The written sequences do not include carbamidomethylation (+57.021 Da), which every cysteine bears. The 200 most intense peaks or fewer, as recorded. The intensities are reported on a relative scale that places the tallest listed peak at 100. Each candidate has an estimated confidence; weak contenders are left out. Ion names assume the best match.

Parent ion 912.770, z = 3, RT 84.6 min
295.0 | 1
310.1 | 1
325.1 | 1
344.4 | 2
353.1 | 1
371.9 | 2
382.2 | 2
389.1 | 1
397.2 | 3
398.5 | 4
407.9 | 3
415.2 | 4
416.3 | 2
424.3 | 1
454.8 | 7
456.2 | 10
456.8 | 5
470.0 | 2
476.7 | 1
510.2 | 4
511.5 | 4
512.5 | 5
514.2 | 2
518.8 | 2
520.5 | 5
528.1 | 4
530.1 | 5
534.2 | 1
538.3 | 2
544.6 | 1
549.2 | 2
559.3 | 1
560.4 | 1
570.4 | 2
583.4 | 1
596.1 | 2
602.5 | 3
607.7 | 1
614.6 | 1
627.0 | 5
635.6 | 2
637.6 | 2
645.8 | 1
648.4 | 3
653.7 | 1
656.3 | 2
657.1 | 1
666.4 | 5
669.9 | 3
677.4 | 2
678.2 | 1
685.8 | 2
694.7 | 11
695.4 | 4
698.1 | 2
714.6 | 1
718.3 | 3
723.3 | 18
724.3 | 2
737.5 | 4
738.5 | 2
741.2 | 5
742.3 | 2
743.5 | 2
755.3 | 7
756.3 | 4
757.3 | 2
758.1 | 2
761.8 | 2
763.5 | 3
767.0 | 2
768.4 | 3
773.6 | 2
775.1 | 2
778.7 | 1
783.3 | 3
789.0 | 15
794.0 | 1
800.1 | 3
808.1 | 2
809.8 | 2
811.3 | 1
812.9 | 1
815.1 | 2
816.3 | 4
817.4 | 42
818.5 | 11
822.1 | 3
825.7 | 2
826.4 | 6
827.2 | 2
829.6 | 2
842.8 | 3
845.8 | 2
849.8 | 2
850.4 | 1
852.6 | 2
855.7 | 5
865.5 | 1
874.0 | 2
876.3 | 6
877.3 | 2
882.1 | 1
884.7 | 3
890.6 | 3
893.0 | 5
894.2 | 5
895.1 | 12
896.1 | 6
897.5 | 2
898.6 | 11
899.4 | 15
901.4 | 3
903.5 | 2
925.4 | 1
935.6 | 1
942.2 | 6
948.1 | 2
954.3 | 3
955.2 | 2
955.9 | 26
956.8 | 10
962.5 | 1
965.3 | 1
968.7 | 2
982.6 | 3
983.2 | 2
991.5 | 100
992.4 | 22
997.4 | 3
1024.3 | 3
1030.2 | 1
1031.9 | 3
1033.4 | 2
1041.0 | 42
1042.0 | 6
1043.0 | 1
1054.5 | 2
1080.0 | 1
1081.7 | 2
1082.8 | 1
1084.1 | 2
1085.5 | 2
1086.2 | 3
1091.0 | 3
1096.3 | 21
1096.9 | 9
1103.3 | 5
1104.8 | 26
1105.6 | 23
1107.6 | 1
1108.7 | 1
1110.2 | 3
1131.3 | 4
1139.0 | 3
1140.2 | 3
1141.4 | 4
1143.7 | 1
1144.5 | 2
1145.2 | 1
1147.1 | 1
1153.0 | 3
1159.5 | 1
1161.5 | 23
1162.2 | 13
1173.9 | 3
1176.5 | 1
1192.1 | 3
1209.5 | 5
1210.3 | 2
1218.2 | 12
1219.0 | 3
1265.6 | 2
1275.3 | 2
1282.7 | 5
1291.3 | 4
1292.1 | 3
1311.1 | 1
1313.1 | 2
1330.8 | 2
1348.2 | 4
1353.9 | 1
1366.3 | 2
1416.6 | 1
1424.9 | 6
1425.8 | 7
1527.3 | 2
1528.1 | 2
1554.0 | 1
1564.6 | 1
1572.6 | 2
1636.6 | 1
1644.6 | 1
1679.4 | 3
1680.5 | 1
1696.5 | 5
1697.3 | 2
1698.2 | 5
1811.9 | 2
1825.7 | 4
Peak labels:
456.2,y7^2+
723.3,y12^2+
789.0,y13^2+
817.4,y14^2+
898.6,y15^2+
955.9,y16^2+
991.5,y17^2+
1041.0,y18^2+
1218.2,y21^2+
1282.7,y22^2+
755.3,b7
826.4,b8
1825.7,b17
1161.5,y20^2+ or b21^2+
756.3,b7 isotope
827.2,b8 isotope
Leading candidate: TAELLQVANYGMGGQYEPHFDFSR[Label:13C(6)]
Confidence in the match: 0.99
Competing matches: none close
Modified residues: a heavy SILAC label on R24 | Elemental formula: C116[13C]6H176N32O38S | Intensity explained: 35% | Bonds covered: 10 of 23 | Protein: Prolyl 4-hydroxylase subunit alpha-2 (P4ha2, Q60716) | Observed mass: 2735.288 Da | Residues whose order the peaks leave open: T1-A2, L4-Q6, G13-E17, P18-R24

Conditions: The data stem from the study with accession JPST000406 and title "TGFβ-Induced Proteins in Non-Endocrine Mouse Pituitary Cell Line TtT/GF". Material from Mus musculus was analysed. The sample: strain: TtT/GF; material: cultured cells; silac mix: vehicle (light) and SB431542 TGFβ receptor I inhibitor (heavy); fraction: fraction 4. Cleavage enzyme: trypsin. Acquisition instrument: LTQ Orbitrap. Fragments were measured at unit resolution, so match them within 0.5 m/z.